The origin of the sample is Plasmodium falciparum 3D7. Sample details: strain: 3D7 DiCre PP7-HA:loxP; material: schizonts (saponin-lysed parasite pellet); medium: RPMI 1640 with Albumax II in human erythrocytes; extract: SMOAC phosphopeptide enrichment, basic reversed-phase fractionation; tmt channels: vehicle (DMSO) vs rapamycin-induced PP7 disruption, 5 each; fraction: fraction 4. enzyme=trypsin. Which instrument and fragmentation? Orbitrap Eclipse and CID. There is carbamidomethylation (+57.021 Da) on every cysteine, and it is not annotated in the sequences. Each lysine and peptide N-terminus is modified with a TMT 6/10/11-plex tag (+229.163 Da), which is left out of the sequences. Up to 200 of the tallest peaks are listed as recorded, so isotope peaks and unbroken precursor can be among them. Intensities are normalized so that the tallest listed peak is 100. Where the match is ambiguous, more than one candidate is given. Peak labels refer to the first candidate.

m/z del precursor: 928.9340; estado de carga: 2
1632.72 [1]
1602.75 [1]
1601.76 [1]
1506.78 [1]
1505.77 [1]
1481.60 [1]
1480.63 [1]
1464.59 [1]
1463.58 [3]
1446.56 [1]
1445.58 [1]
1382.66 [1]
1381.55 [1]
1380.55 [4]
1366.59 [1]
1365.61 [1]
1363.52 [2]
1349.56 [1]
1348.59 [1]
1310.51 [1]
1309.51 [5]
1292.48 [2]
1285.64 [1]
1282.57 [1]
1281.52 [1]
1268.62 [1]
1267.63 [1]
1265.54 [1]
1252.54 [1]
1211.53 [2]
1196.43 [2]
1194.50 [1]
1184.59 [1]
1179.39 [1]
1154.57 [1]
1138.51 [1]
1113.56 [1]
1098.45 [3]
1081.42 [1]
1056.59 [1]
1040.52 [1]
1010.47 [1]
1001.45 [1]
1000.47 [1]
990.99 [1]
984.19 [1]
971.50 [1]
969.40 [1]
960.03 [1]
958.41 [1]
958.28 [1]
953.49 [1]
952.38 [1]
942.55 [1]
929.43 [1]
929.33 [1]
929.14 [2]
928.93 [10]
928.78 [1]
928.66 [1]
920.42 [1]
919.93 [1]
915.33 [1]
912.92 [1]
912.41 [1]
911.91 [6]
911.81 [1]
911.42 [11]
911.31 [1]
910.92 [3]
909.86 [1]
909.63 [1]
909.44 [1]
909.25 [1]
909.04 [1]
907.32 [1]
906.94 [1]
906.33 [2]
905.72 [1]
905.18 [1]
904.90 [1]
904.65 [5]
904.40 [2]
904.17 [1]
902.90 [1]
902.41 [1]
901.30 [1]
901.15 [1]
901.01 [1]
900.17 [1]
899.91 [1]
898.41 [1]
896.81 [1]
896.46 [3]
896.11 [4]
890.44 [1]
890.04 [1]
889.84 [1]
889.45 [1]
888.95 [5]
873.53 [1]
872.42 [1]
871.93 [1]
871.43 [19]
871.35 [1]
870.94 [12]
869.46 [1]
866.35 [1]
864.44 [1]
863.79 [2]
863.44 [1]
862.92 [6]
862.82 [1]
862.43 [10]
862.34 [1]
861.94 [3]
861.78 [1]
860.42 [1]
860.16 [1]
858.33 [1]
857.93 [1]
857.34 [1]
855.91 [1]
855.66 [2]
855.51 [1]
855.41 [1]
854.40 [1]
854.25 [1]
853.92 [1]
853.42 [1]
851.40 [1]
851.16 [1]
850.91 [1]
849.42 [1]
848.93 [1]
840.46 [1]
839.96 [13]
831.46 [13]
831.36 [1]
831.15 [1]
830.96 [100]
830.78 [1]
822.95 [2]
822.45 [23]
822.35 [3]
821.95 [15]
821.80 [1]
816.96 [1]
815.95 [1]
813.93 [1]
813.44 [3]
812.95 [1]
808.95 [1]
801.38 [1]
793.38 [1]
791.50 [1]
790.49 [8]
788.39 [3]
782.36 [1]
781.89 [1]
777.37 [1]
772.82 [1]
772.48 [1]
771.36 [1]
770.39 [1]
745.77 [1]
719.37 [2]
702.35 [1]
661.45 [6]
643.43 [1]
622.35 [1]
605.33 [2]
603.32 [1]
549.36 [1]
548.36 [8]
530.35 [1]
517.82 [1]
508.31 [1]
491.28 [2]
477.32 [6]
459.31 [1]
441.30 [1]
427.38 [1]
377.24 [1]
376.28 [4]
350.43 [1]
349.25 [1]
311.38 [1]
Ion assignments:
ion	m/z
y1 +K	376.28
y2 +T	477.32
y3 +A	548.36
y4 +L	661.45
y5 +E	790.49
y6 +T[Phospho]	971.50
y7 +S[Phospho]	1138.51
y8 +N	1252.54
y9 +N	1366.59
y10 +N	1480.63
b1 +F	377.24
b2 +N	491.28
b3 +N	605.33
b4 +N	719.37
b7 +S[Phospho]T[Phospho]E	1196.43
b8 +L	1309.51
b9 +A	1380.55
b10 +T	1481.60
y2-H2O	459.31
y3-H2O	530.35
y4-H2O	643.43
y5-H2O	772.48
y6-H3PO4	873.53
y6-H2O	953.49
y7-H3PO4	1040.52
y8-H3PO4	1154.57
y9-H3PO4	1268.62
y9-H2O	1348.59
y9-NH3	1349.56
y10-H3PO4	1382.66
b4-NH3	702.35
b5-H3PO4	788.39
b6-H3PO4	969.40
b7-H3PO4	1098.45
b7-NH3	1179.39
b8-H3PO4	1211.53
b8-NH3	1292.48
b9-H3PO4	1282.57
b9-NH3	1363.52
b10-H2O	1463.58
a1	349.25
a8	1281.52
parent-H2O^2+	919.93
parent^2+	928.93
y5 isotope	791.50
parent-H2O^2+ isotope	920.42
parent^2+ isotope	929.43
b8 isotope	1310.51
b9 isotope	1381.55
b10-H2O isotope	1464.59
Possible peptides: {"FNNNS[Phospho]T[Phospho]ELATK": "high"}
Modified residues: phosphorylation on S5 and phosphorylation on T6 | Monoisotopic mass: 1855.8524 Da | Share of listed intensity explained: 22% | Species: Plasmodium falciparum | Observed mass: 1855.853 Da